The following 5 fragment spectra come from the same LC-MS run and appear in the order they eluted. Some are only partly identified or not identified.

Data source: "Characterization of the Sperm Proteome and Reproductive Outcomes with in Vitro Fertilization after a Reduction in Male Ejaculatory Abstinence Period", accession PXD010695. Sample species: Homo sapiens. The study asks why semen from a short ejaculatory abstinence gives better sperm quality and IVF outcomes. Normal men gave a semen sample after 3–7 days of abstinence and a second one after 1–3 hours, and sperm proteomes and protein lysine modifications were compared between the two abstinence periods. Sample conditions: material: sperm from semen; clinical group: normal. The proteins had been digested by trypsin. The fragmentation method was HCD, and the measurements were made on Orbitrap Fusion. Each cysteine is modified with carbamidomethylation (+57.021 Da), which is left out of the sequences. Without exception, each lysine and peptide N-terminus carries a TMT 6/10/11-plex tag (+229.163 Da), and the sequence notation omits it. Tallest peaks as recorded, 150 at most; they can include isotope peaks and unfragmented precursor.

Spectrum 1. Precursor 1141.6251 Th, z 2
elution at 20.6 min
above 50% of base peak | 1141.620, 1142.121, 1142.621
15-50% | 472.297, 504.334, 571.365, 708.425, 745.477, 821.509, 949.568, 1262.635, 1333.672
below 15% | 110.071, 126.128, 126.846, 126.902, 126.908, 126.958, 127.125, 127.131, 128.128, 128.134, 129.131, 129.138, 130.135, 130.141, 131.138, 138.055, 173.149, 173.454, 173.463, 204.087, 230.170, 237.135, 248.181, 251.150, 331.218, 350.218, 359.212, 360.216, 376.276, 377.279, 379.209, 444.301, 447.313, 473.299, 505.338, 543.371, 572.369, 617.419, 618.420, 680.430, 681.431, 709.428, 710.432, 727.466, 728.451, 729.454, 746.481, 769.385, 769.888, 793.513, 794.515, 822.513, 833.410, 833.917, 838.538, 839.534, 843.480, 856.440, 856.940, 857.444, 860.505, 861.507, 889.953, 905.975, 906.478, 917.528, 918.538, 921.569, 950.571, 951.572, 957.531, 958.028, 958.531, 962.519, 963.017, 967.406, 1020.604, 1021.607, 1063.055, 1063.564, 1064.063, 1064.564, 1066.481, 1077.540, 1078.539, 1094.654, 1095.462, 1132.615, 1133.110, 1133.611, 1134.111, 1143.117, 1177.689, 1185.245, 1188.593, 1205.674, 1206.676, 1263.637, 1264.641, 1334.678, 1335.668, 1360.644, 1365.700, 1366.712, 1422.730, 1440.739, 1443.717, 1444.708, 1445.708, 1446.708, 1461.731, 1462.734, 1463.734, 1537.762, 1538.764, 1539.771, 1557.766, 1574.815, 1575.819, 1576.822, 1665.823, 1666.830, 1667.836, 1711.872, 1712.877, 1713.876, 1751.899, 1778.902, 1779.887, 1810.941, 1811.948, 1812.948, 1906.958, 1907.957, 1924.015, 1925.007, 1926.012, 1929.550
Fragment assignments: 110.071 (Imm-H), 126.128 (reporter), 127.125 (reporter), 127.131 (reporter), 128.128 (reporter), 128.134 (reporter), 129.131 (reporter), 129.138 (reporter), 130.135 (reporter), 130.141 (reporter), 131.138 (reporter), 230.170 (cleaved tag), 237.135 (internal-VH), 251.150 (internal-HI), 331.218 (a1), 350.218 (internal-IVH), 359.212 (b1), 360.216 (b1 isotope), 376.276 (y1), 377.279 (y1 isotope), 379.209 (internal-HIQ), 444.301 (a2), 447.313 (y2), 472.297 (b2), 473.299 (b2 isotope), 504.334 (y3), 505.338 (y3 isotope), 543.371 (a3), 571.365 (b3), 572.369 (b3 isotope), 617.419 (y4), 618.420 (y4 isotope), 680.430 (a4), 681.431 (a4 isotope), 708.425 (b4), 709.428 (b4 isotope), 710.432 (b4 2nd isotope), 728.451 (y5-17), 729.454 (y5-17 isotope), 745.477 (y5), 746.481 (y5 isotope), 769.385 (b12^2), 769.888 (b12^2 isotope), 793.513 (a5), 794.515 (a5 isotope), 821.509 (b5), 822.513 (b5 isotope), 833.410 (b13^2), 833.917 (b13^2 isotope), 843.480 (y6-17), 856.440 (y14^2), 856.940 (y14^2 isotope), 857.444 (y14^2 2nd isotope), 860.505 (y6), 861.507 (y6 isotope), 889.953 (b14^2), 905.975 (y15^2), 906.478 (y15^2 isotope), 917.528 (y7), 918.538 (y7 isotope), 921.569 (a6), 949.568 (b6), 950.571 (b6 isotope), 951.572 (b6 2nd isotope), 962.519 (y16^2), 963.017 (y16^2 isotope), 1020.604 (b7), 1021.607 (b7 isotope), 1132.615 (prec-18^2), 1133.110 (prec-17^2), 1133.611 (prec-17^2 isotope), 1134.111 (prec-17^2 2nd isotope), 1141.620 (prec^2), 1142.121 (prec^2 isotope), 1142.621 (prec^2 2nd isotope), 1143.117 (prec^2 3rd isotope), 1177.689 (a9), 1188.593 (y9-17), 1205.674 (b9), 1206.676 (b9 isotope), 1262.635 (y10), 1263.637 (y10 isotope), 1264.641 (y10 2nd isotope), 1333.672 (y11), 1334.678 (y11 isotope), 1422.730 (b11), 1444.708 (y12-17), 1445.708 (y12-17 isotope), 1446.708 (y12-17 2nd isotope), 1461.731 (y12), 1462.734 (y12 isotope), 1463.734 (y12 2nd isotope), 1537.762 (b12), 1538.764 (b12 isotope), 1539.771 (b12 2nd isotope), 1574.815 (y13), 1575.819 (y13 isotope), 1576.822 (y13 2nd isotope), 1665.823 (b13), 1666.830 (b13 isotope), 1667.836 (b13 2nd isotope), 1711.872 (y14), 1712.877 (y14 isotope), 1713.876 (y14 2nd isotope), 1778.902 (b14), 1810.941 (y15), 1811.948 (y15 isotope), 1812.948 (y15 2nd isotope), 1906.958 (b16), 1907.957 (b16 isotope), 1924.015 (y16), 1925.007 (y16 isotope), 1926.012 (y16 2nd isotope)
Leading candidate: EIVHIQAGQCGN[+0.9840]QIGAK - possible; alternatively EIVHLQAGQCGN[+0.9840]QIGAK - possible

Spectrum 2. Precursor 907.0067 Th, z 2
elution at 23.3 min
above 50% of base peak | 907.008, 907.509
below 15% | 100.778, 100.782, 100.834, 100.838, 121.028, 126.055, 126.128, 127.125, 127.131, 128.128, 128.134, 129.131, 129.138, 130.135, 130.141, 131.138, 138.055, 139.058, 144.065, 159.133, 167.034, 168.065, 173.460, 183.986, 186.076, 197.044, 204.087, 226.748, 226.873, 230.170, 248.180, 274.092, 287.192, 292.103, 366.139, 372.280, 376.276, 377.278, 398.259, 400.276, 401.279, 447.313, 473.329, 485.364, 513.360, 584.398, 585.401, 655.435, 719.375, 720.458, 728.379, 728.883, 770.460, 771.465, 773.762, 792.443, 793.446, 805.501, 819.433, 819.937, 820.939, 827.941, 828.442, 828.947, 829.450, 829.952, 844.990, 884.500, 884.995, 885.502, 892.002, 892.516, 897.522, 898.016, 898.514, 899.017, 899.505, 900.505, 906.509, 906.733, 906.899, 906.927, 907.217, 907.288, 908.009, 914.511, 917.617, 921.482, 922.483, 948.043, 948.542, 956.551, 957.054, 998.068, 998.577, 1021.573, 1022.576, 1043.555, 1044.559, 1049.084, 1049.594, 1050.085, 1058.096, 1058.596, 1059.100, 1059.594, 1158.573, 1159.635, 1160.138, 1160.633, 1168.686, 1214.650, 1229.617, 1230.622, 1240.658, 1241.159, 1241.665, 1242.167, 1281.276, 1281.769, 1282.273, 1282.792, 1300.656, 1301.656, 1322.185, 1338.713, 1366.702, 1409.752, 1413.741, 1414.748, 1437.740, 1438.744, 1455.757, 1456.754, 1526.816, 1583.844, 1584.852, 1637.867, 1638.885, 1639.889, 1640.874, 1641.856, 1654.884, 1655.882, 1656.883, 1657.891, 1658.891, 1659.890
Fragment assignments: 126.128 (reporter), 127.125 (reporter), 127.131 (reporter), 128.128 (reporter), 128.134 (reporter), 129.131 (reporter), 129.138 (reporter), 130.135 (reporter), 130.141 (reporter), 131.138 (reporter), 230.170 (cleaved tag), 287.192 (b1), 372.280 (a2), 376.276 (y1), 377.278 (y1 isotope), 400.276 (b2), 401.279 (b2 isotope), 447.313 (y2), 485.364 (a3), 513.360 (b3), 584.398 (b4), 585.401 (b4 isotope), 655.435 (b5), 792.443 (b6), 793.446 (b6 isotope), 805.501 (y6), 907.008 (prec^2), 907.509 (prec^2 isotope), 908.009 (prec^2 2nd isotope), 921.482 (b7), 922.483 (b7 isotope), 1021.573 (y8), 1022.576 (y8 isotope), 1158.573 (y9), 1229.617 (y10), 1230.622 (y10 isotope), 1300.656 (y11), 1301.656 (y11 isotope), 1338.713 (a12), 1366.702 (b12), 1409.752 (a13), 1413.741 (y12), 1414.748 (y12 isotope), 1437.740 (b13), 1438.744 (b13 isotope), 1526.816 (y13)
Leading candidate: GILAADESTGSIAK + a sodium ion in place of a proton (+21.982 Da) (site open) - probable
Protein match: Fructose-bisphosphate aldolase A (ALDOA, P04075)

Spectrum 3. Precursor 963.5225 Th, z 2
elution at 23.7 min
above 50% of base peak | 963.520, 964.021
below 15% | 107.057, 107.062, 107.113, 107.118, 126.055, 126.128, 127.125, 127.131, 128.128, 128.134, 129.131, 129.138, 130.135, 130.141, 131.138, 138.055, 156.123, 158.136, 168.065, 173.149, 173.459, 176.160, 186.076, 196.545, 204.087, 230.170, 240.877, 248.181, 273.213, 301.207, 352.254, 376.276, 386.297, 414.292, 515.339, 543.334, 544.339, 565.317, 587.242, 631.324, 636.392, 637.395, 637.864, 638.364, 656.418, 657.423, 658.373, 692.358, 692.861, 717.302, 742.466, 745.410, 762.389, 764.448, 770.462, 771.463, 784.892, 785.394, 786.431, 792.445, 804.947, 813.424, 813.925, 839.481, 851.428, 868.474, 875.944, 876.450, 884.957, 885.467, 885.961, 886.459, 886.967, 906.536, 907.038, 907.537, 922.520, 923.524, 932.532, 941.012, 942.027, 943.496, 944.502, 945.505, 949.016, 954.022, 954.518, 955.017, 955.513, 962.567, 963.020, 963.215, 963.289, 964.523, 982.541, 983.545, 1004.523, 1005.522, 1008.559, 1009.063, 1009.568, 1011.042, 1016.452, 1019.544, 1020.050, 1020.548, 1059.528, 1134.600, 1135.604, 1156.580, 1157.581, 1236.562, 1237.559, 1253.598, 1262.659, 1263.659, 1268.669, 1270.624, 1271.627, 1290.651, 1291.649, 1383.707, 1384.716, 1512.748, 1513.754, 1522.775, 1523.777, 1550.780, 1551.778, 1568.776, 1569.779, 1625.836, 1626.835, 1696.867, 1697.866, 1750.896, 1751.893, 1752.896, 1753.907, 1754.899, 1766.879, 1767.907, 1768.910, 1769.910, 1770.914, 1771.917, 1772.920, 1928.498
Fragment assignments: 126.128 (reporter), 127.125 (reporter), 127.131 (reporter), 128.128 (reporter), 128.134 (reporter), 129.131 (reporter), 129.138 (reporter), 130.135 (reporter), 130.141 (reporter), 131.138 (reporter), 230.170 (cleaved tag), 273.213 (a1), 301.207 (b1), 376.276 (y1), 386.297 (a2), 414.292 (b2), 515.339 (a3), 543.334 (b3), 544.339 (b3 isotope), 636.392 (y3), 637.395 (y3 isotope), 656.418 (b4), 657.423 (b4 isotope), 692.358 (y10^2), 692.861 (y10^2 isotope), 742.466 (a5), 764.448 (y4), 770.462 (b5), 771.463 (b5 isotope), 813.424 (y12^2), 813.925 (y12^2 isotope), 922.520 (y6), 923.524 (y6 isotope), 954.518 (prec-18^2), 955.017 (prec-17^2), 955.513 (prec-17^2 isotope), 963.520 (prec^2), 964.021 (prec^2 isotope), 964.523 (prec^2 2nd isotope), 1004.523 (b7), 1005.522 (b7 isotope), 1059.528 (y7), 1156.580 (y8), 1157.581 (y8 isotope), 1253.598 (y9-17), 1262.659 (a10), 1263.659 (a10 isotope), 1270.624 (y9), 1271.627 (y9 isotope), 1290.651 (b10), 1291.649 (b10 isotope), 1383.707 (y10), 1384.716 (y10 isotope), 1512.748 (y11), 1513.754 (y11 isotope), 1522.775 (a12), 1523.777 (a12 isotope), 1550.780 (b12), 1551.778 (b12 isotope), 1625.836 (y12), 1626.835 (y12 isotope)
Leading candidate: AIEINPDSAQPYK plus a sodium ion in place of a proton (+21.982 Da), site not determined - probable

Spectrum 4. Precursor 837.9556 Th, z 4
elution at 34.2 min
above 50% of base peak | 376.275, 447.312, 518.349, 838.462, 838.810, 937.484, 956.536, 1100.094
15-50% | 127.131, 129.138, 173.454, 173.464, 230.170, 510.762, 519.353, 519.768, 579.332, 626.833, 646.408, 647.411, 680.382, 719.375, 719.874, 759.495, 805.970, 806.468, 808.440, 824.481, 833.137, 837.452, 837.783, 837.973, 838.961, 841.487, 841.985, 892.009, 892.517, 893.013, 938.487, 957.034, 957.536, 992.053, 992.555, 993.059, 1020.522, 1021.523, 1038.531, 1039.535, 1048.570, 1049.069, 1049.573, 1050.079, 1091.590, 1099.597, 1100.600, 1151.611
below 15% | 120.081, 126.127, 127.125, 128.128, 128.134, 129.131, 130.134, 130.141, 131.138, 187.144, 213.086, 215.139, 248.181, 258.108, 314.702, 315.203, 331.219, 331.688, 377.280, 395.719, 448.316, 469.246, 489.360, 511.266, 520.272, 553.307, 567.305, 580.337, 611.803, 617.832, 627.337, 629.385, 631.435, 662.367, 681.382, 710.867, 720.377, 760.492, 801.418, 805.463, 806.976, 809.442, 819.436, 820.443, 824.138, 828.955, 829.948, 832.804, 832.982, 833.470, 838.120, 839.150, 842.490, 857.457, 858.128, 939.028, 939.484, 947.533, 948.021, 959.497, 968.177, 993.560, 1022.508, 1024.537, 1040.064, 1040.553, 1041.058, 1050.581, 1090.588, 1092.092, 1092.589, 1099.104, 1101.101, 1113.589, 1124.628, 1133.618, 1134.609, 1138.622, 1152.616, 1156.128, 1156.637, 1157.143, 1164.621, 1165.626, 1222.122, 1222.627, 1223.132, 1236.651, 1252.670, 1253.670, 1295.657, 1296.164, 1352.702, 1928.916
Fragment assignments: 120.081 (Imm-F), 126.127 (reporter), 127.125 (reporter), 127.131 (reporter), 128.128 (reporter), 128.134 (reporter), 129.131 (reporter), 129.138 (reporter), 130.134 (reporter), 130.141 (reporter), 131.138 (reporter), 187.144 (internal-TI-28), 215.139 (internal-TI), 230.170 (cleaved tag), 258.108 (internal-QE), 331.219 (b1), 376.275 (y1), 377.280 (y1 isotope), 447.312 (y2), 448.316 (y2 isotope), 518.349 (y3), 519.353 (y3 isotope), 579.332 (b3), 580.337 (b3 isotope), 629.385 (y4-17), 646.408 (y4), 647.411 (y4 isotope), 662.367 (b4-18), 680.382 (b4), 681.382 (b4 isotope), 759.495 (y5), 760.492 (y5 isotope), 805.970 (y9^2), 806.468 (y9^2 isotope), 806.976 (y9^2 2nd isotope), 808.440 (b5), 809.442 (b5 isotope), 832.982 (y10-17^2), 841.487 (y10^2), 841.985 (y10^2 isotope), 842.490 (y10^2 2nd isotope), 892.009 (y11^2), 892.517 (y11^2 isotope), 893.013 (y11^2 2nd isotope), 937.484 (b6), 938.487 (b6 isotope), 939.484 (b6 2nd isotope), 947.533 (y12-18^2), 948.021 (y12-17^2), 956.536 (y12^2), 957.034 (y12^2 isotope), 957.536 (y12^2 2nd isotope), 992.053 (y13^2), 992.555 (y13^2 isotope), 993.059 (y13^2 2nd isotope), 993.560 (y13^2 3rd isotope), 1020.522 (b7-18), 1021.523 (b7-18 isotope), 1038.531 (b7), 1039.535 (b7 isotope), 1040.064 (b15-17^2), 1040.553 (y14-17^2), 1041.058 (y14-17^2 isotope), 1048.570 (b15^2), 1049.069 (y14^2), 1049.573 (y14^2 isotope), 1050.079 (y14^2 2nd isotope), 1050.581 (y14^2 3rd isotope), 1090.588 (y15-18^2), 1099.597 (y15^2), 1100.094 (y15^2 isotope), 1100.600 (y15^2 2nd isotope), 1101.101 (y15^2 3rd isotope), 1124.628 (y7), 1151.611 (b8), 1152.616 (b8 isotope), 1156.128 (y16^2), 1156.637 (y16^2 isotope), 1157.143 (y16^2 2nd isotope), 1222.122 (b17^2), 1222.627 (b17^2 isotope), 1223.132 (b17^2 2nd isotope), 1236.651 (y8-17), 1252.670 (b9), 1253.670 (y8), 1295.657 (b18^2), 1296.164 (b18^2 isotope)
Leading candidate: TFTTQETITNAETAKEW[+31.9898]FLQAAK - probable
Modifications: dioxidation on W17; Precursor mass error: +2.2 ppm; Explained intensity: 64%; Protein match: Glucose-6-phosphate isomerase (GPI, P06744)

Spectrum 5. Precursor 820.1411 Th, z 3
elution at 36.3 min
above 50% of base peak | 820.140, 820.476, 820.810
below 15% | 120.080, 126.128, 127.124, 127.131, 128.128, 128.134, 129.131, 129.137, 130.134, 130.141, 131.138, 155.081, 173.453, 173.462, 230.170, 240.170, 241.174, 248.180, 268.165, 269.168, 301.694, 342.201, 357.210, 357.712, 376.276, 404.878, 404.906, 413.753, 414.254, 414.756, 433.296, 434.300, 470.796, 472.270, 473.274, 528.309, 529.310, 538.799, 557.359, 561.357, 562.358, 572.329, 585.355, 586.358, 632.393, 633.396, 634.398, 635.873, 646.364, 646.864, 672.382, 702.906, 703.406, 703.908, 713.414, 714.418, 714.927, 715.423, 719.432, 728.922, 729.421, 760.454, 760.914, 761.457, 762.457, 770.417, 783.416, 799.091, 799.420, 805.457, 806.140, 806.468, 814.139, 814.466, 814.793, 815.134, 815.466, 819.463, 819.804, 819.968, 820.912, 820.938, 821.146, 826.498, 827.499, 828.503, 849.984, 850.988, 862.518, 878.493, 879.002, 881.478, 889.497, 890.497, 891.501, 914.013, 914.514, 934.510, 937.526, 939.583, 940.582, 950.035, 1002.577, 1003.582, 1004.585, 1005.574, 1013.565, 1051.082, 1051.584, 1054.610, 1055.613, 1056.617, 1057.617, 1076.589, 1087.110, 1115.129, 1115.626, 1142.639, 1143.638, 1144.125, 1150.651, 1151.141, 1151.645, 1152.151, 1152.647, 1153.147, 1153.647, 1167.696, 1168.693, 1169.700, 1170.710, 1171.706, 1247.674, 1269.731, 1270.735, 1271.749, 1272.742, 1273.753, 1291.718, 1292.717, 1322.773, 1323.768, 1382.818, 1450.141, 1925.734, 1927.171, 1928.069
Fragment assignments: nothing assigned
Leading candidate: none found